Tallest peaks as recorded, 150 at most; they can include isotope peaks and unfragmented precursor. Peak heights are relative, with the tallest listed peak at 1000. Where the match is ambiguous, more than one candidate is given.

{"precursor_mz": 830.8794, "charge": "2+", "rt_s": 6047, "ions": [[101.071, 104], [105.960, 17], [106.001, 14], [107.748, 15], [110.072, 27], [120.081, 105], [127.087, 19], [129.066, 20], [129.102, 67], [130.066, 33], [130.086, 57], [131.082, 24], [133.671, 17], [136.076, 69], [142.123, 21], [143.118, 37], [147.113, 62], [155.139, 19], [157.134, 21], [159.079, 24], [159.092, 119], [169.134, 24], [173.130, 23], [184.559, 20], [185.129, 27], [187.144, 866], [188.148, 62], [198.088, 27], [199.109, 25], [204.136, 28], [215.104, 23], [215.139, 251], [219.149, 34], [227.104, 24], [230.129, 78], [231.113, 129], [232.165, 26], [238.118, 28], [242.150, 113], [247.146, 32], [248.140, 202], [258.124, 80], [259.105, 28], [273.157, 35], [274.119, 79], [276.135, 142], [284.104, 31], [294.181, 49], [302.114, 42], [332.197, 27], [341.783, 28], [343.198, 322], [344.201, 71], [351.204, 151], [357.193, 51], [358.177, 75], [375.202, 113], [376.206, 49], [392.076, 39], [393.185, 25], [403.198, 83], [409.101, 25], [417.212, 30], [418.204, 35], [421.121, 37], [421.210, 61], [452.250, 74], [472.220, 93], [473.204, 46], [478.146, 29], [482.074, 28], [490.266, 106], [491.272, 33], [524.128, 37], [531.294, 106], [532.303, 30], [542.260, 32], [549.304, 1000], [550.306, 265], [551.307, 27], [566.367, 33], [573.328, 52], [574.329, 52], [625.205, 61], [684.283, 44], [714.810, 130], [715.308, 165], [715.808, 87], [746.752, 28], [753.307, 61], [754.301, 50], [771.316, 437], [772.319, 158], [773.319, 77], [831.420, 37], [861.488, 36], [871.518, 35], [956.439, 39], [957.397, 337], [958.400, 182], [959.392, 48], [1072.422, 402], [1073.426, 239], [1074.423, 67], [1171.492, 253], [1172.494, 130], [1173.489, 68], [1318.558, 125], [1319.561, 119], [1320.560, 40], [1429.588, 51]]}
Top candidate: TIQFVDWC[Cysteinyl]PTGFK
Est. probability: 90%
Other candidates: n/a
Modified residues: cysteinylation on C8
Monoisotopic mass: 1659.7425 Da
Share of listed intensity explained: 79%
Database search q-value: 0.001
Measured neutral mass: 1659.744 Da
Order not shown by the fragments: T1-I2
Annotated peaks: 549.30 -> y5+ | 187.14 -> a2+ | 771.32 -> y6+ | 1072.42 -> y8+ | 957.40 -> y7+ | 343.20 -> b3+ | 550.31 -> y5+ isotope | 1171.49 -> y9+ | 215.14 -> b2+ | 1073.43 -> y8+ isotope | 248.14 -> int. QF-CO | 958.40 -> y7+ isotope | 715.31 -> y11-H2O++ isotope | 772.32 -> y6+ isotope | 351.20 -> y3+ | 276.14 -> int. QF | 714.81 -> y11-H2O++ | 1172.49 -> y9+ isotope | 1318.56 -> y10+ | 1319.56 -> y10+ isotope | 159.09 -> Imm-W | 242.15 -> int. IQ | 375.20 -> int. QFV | 490.27 -> b4+ | 531.29 -> y5-H2O+ | 120.08 -> Imm-F | 101.07 -> Imm-Q | 715.81 -> y11-H2O++ 2nd isotope | 403.20 -> int. PTGF | 274.12 -> int. DW-CO | 773.32 -> y6+ 2nd isotope | 452.25 -> y4+ | 344.20 -> b3+ isotope | 1173.49 -> y9+ 2nd isotope | 129.10 -> y1-H2O+ | 1074.42 -> y8+ 2nd isotope | 188.15 -> a2+ isotope | 147.11 -> y1+ | 753.31 -> y6-H2O+ | 130.09 -> y1-NH3+ | 1429.59 -> y11-NH3+ | 294.18 -> y2+ | 376.21 -> int. QFV isotope | 302.11 -> int. DW | 1320.56 -> y10+ 2nd isotope | 524.13 -> int. DWC[Cysteinyl] | 421.12 -> int. C[Cysteinyl]PT | 219.15 -> int. FV-CO | 491.27 -> b4+ isotope | 247.15 -> int. FV | 478.15 -> int. C[Cysteinyl]PTG | 551.31 -> y5+ 2nd isotope | 409.10 -> int. WC[Cysteinyl] | 199.11 -> int. PT | 215.10 -> int. VD

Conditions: organism=Homo sapiens. Sample details: strain: HCCLM3; material: cells; treatment: ionizing irradiation; extract: CRTC2 pull-down, tryptic digest. enzyme=trypsin. Mass spectrometer Orbitrap Eclipse, fragmentation HCD.